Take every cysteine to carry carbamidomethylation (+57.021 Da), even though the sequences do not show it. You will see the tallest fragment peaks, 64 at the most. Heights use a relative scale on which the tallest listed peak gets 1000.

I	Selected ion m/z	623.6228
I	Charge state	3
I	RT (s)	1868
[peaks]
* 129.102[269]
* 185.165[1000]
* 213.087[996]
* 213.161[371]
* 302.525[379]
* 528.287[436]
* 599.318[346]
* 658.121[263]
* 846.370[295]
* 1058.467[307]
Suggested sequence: MALRDGSDPDPDAPANAR
Reliability: 0.60
Other candidates: none
Identified fragments:
* 528.287 = y5
* 599.318 = y6
* 1058.467 = b10
* 846.370 = b8

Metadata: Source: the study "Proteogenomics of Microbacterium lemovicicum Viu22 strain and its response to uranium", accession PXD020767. Species sampled: Microbacterium sp. LEw-1055. The sample: strain: Viu22. Digest: trypsin. Run on Q Exactive HF.